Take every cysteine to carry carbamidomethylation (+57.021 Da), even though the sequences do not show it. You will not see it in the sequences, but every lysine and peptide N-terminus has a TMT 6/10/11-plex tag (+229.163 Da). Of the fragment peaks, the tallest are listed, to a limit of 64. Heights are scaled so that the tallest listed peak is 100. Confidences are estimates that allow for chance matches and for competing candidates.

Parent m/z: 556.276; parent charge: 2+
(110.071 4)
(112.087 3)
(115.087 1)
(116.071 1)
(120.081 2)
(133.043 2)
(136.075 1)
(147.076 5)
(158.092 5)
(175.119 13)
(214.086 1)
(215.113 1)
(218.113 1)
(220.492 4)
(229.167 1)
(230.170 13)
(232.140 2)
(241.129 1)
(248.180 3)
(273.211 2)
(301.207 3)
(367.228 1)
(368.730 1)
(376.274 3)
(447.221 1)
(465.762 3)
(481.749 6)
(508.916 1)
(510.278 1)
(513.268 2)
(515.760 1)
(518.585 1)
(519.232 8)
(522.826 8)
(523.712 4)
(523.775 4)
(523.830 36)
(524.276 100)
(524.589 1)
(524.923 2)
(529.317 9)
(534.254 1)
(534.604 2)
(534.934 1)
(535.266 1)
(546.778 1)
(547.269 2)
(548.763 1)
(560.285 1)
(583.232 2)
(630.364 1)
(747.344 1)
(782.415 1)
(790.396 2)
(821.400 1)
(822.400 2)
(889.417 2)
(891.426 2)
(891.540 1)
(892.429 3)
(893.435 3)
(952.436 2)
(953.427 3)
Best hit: ALDTCM(ox)R (confidence 90%)
Theoretical neutral mass: 1110.5365 Da
Matched intensity: 55%
Cleavages seen: 5 of 6
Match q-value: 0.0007
Source protein: Phosphoribosylamine--glycine ligase (purD, A0ABX6NHR4)
Residues: 165-171
Observed mass: 1110.537 Da
Fragment matches: 112.087 R-NH3 immonium | 133.043 C(cam) immonium | 158.092 y1-NH3+ | 175.119 y1+ | 230.170 whole tag | 273.211 a1+ | 301.207 b1+ | 519.232 y4-CH4SO+ | 524.276 precursor-CH4SO++ | 529.317 b3+ | 547.269 precursor-H2O++ | 583.232 y4+ | 630.364 b4+ | 747.344 y6-CH4SO+ | 790.396 b5+

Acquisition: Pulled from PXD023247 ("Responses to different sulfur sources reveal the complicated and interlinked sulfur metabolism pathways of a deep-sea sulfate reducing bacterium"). The sample was obtained from Oceanidesulfovibrio marinus. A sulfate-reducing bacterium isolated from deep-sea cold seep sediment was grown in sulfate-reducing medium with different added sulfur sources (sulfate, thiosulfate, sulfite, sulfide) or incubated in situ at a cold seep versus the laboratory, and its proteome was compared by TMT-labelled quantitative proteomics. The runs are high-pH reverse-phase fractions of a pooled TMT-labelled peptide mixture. Peptides were generated by digestion with trypsin. Precursors were fragmented using HCD; instrument: Q Exactive Plus.